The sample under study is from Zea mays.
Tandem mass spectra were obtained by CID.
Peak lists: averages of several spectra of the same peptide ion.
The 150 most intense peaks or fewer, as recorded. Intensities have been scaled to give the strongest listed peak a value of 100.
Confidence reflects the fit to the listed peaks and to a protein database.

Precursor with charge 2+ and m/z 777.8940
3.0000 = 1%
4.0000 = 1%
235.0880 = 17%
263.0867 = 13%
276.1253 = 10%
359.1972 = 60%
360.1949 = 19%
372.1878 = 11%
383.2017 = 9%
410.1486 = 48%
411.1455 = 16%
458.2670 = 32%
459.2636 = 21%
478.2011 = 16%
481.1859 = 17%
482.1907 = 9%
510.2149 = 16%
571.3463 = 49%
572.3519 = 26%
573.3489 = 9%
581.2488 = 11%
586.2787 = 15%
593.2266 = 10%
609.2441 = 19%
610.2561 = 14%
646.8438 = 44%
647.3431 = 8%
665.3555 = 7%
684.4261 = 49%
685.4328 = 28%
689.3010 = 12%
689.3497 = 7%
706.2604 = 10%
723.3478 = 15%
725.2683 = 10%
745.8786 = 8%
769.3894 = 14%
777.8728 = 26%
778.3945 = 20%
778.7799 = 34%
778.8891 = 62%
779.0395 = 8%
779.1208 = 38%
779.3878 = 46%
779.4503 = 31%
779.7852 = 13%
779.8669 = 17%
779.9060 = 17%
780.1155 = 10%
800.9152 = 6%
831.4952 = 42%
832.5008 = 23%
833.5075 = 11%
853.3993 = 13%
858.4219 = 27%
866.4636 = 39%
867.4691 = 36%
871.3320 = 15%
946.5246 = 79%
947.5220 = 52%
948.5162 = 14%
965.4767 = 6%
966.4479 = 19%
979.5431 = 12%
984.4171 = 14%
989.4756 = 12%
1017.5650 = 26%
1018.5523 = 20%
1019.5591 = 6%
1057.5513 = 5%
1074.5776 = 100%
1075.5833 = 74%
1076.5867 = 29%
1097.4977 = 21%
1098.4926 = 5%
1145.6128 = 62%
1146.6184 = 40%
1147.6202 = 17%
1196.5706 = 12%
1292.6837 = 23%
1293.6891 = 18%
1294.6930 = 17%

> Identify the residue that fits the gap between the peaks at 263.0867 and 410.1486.
Here the gap is 147.0619, a match for phenylalanine (F) with its residue mass of 147.0684.

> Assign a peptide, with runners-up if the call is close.
* MMFAGADFIIVPSR [almost certain]

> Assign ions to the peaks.
235.0880 [a2] | 263.0867 [b2] | 276.1253 [int. FAG] | 359.1972 [y3] | 360.1949 [y3 isotope] | 410.1486 [b3] | 411.1455 [b3 isotope] | 458.2670 [y4] | 459.2636 [y4 isotope] | 481.1859 [b4] | 482.1907 [b4 isotope] | 571.3463 [y5] | 572.3519 [y5 isotope] | 573.3489 [y5 2nd isotope] | 581.2488 [a6] | 609.2441 [b6] | 610.2561 [b6 isotope] | 646.8438 [y12++] | 647.3431 [y12++ isotope] | 684.4261 [y6] | 685.4328 [y6 isotope] | 706.2604 [b7-H2O] | 777.8728 [p++] | 831.4952 [y7] | 832.5008 [y7 isotope] | 833.5075 [y7 2nd isotope] | 871.3320 [b8] | 946.5246 [y8] | 947.5220 [y8 isotope] | 948.5162 [y8 2nd isotope] | 984.4171 [b9] | 1017.5650 [y9] | 1018.5523 [y9 isotope] | 1019.5591 [y9 2nd isotope] | 1057.5513 [y10-NH3] | 1074.5776 [y10] | 1075.5833 [y10 isotope] | 1076.5867 [y10 2nd isotope] | 1097.4977 [b10] | 1098.4926 [b10 isotope] | 1145.6128 [y11] | 1146.6184 [y11 isotope] | 1147.6202 [y11 2nd isotope] | 1196.5706 [b11] | 1292.6837 [y12] | 1293.6891 [y12 isotope] | 1294.6930 [y12 2nd isotope]

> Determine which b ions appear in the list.
b2, b3, b4, b6, b8, b9, b10 and b11.

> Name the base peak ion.
For m/z 1074.5776, the assignment is y10: the last 10 residues (GADFIIVPSR), charge 1+.

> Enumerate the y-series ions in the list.
y3, y4, y5, y6, y7, y8, y9, y10, y11 and y12.